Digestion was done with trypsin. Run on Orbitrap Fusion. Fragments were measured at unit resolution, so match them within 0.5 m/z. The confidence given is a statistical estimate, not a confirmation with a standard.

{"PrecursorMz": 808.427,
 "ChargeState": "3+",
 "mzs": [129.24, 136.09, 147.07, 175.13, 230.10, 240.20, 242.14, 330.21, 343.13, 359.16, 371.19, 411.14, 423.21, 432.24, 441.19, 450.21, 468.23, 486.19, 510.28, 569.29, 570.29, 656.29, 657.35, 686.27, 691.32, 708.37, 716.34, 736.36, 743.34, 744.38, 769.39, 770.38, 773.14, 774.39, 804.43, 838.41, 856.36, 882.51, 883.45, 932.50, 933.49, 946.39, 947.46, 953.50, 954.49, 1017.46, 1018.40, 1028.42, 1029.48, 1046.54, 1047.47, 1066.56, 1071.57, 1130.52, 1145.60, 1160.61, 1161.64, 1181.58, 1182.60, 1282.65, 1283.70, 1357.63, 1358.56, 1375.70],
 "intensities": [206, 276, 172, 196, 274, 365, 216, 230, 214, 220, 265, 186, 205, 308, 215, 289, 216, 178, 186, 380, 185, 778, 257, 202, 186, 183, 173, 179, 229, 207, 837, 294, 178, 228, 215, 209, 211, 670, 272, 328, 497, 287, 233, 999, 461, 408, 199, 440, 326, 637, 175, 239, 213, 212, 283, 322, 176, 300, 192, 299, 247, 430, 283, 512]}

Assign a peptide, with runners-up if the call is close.
EKLDEAGLGDITDIAILSHGEVK 99%

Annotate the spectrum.
147.07 [y1] | 230.10 [a2] | 240.20 [b2-18] | 343.13 [a3] | 371.19 [b3] | 432.24 [y4] | 468.23 [b4-18] | 486.19 [b4] | 569.29 [y5] | 570.29 [y5 M+1] | 656.29 [y6] | 657.35 [y6 M+1] | 686.27 [b6] | 736.36 [b14(2+)] | 743.34 [b7] | 769.39 [y7] | 770.38 [y7 M+1] | 838.41 [b8-18] | 856.36 [b8] | 882.51 [y8] | 883.45 [y8 M+1] | 953.50 [y9] | 954.49 [y9 M+1] | 1028.42 [b10] | 1029.48 [b10 M+1] | 1066.56 [y10] | 1130.52 [b22-17(2+) or b22-18(2+)] | 1181.58 [y11] | 1182.60 [y11 M+1] | 1282.65 [y12] | 1283.70 [y12 M+1] | 1357.63 [b13] | 1358.56 [b13 M+1]

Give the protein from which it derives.
Anthranilate phosphoribosyltransferase (trpD, Q112P2), residues 238 to 260.